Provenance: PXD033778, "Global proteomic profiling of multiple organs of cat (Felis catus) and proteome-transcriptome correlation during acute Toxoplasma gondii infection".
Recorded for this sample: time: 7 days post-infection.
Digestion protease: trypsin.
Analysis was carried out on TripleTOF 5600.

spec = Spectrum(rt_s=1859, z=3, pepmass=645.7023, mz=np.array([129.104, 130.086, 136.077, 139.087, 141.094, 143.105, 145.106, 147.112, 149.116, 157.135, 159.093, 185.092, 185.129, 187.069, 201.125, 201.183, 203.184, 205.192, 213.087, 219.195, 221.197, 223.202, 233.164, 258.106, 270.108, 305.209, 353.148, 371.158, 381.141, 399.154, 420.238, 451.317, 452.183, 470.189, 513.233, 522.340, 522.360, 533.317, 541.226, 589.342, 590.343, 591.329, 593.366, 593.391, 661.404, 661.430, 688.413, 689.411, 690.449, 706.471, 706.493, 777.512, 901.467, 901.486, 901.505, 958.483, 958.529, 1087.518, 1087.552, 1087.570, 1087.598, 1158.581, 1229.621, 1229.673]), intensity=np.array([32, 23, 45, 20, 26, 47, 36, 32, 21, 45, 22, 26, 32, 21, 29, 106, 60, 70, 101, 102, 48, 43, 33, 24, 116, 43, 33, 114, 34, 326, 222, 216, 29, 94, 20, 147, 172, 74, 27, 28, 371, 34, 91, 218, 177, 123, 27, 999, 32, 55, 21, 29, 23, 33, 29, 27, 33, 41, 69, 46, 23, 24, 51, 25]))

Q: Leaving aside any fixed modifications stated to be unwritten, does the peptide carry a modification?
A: Yes. On the peptide: an iTRAQ 8-plex tag on the N-terminus and an iTRAQ 8-plex tag on K14.

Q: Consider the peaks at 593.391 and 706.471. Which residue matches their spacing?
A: The step is 113.080; leucine or isoleucine (L/I) has residue mass 113.084 and matches it.

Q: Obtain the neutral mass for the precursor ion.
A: Evaluating 3 × (m/z − 1.00728) gives 1934.085 Da.

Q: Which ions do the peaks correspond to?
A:
451.317 → y1
522.360 → y2
593.391 → y3
706.471 → y4
777.512 → y5
420.238 → b1
533.317 → b2
590.343 → b3
689.411 → b4
901.486 → b6
1087.552 → b8
1158.581 → b9
1229.621 → b10
1229.673 → y10-NH3
157.135 → int AL-CO
185.092 → int PD-CO
185.129 → int AL
187.069 → int GE
213.087 → int PD
258.106 → int GEA
270.108 → int PDG
470.189 → int PDGEA
541.226 → int PDGEAA
305.209 → tag ion

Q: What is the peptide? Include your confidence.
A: [iTRAQ8plex]-DLGVPDGEAALAAK[iTRAQ8plex] (almost certain, 99%)

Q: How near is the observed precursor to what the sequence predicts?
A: m/z calculated: 645.7051. Resulting error: -4.3 ppm.

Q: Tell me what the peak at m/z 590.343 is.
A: The peak at m/z 590.343 is assigned to b3, which represents the first 3 residues (DLG), charge 1+.

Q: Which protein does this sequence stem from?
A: KN motif and ankyrin repeat domain-containing protein 2 (KANK2, A0ABI7YVR2), residues 275 to 288.

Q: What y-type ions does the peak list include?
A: y1, y2, y3, y4 and y5.